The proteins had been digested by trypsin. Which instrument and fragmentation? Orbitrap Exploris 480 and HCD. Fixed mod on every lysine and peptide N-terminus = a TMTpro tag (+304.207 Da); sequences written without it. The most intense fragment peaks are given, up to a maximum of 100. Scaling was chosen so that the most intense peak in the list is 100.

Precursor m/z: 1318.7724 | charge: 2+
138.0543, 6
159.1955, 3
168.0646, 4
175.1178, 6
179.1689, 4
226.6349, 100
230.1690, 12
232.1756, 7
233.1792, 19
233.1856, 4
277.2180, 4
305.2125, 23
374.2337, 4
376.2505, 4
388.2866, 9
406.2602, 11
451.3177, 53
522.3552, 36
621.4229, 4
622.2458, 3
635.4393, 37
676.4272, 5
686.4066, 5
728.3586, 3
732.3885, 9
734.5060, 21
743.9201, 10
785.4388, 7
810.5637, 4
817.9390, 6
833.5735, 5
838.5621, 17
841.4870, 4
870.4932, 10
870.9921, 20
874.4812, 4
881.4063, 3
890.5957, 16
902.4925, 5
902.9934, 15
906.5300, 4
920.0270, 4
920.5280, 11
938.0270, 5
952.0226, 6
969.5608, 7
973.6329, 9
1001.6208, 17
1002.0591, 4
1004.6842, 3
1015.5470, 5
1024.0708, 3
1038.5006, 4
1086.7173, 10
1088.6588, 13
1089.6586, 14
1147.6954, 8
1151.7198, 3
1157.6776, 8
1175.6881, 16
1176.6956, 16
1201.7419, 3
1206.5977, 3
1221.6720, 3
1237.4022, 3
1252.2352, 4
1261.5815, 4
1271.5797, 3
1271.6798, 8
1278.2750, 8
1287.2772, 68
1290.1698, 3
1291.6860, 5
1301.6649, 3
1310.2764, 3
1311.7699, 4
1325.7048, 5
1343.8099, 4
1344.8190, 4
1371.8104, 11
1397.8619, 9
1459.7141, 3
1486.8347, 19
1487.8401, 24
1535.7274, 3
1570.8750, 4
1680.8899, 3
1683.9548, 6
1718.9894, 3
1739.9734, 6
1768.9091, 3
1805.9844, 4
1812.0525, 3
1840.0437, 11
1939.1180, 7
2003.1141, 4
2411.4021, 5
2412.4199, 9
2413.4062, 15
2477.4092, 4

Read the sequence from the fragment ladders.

Charge 2+ and m/z 1318.7724 put the neutral mass of the precursor at 2635.530 Da.

y ladder as read from the C-terminus, with water plus a proton (19.018) as the base:
y1 451.3177: +432.2999 = K(+304.21)
y2 522.3552: +71.0375 = A
y3 635.4393: +113.0841 = L/I
y4 734.5060: +99.0667 = V
y5 833.5735: +99.0675 = V
y6 890.5957: +57.0222 = G
Delta (MH+ - last y): 1745.94 = unidentified residues

b ladder, starting at 1.007 for a proton, read from the N-terminus:
b1 406.2602: +405.2529 = T with the terminal +304.21
b2 838.5621: +432.3019 = K(+304.21)
b3 1001.6208: +163.0587 = Y
b4 1088.6588: +87.0380 = S
b5 1175.6881: +87.0293 = S
b7 1371.8104: +196.1223 = a mass that would fit P + V
b8 1486.8347: +115.0243 = D

Between the cleavages of b 1486.8347 and y 890.5957, by the precursor mass: 260.11 = a mass that would fit L/I + M(+15.99), or P + Y

What the steps support is TKYSS<196.1223>D<260.11>GVVLAK; they leave the rest open. L is written for L/I.

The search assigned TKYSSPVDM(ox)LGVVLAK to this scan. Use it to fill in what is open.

- PV: calculated 196.121, observed 196.1223
- M(ox)L: calculated 260.119, observed 260.11
The peptide's calculated mass is 2635.544 Da.

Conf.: 99%
Fragment ions:
451.3177: y1
522.3552: y2
635.4393: y3
734.5060: y4
833.5735: y5
890.5957: y6
406.2602: b1
838.5621: b2
1001.6208: b3
1088.6588: b4
1175.6881: b5
1371.8104: b7
1486.8347: b8
743.9201: b8 2+
902.4925: b11 2+
952.0226: b12 2+
1086.7173: y8-CH4SO
1201.7419: y9-CH4SO
1397.8619: y11-CH4SO
1157.6776: b5-H2O
1739.9734: b11-CH4SO
810.5637: a2
973.6329: a3
1147.6954: a5
1343.8099: a7
305.2125: tag ion
1089.6586: b4 isotope
1176.6956: b5 isotope
1344.8190: a7 isotope
1487.8401: b8 isotope